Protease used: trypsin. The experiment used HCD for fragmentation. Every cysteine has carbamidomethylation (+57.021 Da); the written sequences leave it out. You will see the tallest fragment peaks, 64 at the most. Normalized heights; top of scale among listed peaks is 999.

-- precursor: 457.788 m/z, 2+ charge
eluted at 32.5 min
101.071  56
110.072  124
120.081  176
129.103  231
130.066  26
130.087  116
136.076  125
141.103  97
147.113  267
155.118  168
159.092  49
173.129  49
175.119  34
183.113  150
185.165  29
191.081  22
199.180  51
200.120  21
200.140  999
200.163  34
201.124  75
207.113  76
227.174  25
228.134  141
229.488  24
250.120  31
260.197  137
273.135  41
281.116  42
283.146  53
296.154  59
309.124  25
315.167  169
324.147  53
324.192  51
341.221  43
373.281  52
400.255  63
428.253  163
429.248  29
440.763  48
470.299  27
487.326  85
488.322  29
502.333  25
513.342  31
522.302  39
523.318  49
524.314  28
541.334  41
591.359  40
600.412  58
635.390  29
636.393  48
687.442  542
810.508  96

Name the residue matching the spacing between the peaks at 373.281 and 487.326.
Observed 114.045, residue mass 114.043, matched to asparagine (N).

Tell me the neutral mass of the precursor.
913.561 Da, found by subtracting 1.00728 from the m/z and multiplying the difference by 2.

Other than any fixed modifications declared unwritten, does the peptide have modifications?
No, none.

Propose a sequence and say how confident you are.
1. NISLNLLK | confident

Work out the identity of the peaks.
y1: 147.113
y2: 260.197
y3: 373.281
y4: 487.326
y5: 600.412
y6: 687.442
b2: 228.134
b3: 315.167
b4: 428.253
y1-18: 129.103
y1-17: 130.087
y4-17: 470.299
a2: 200.140
a4: 400.255
IS-28 internal: 173.129
IS-18 internal: 183.113
LL-28 internal: 199.180
IS internal: 201.124
LL internal: 227.174
LNL internal: 341.221

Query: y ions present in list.
y1, y2, y3, y4, y5 and y6.

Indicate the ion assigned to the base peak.
mz=200.140; ion=a2; description=the first 2 residues (NI), charge 1+, minus CO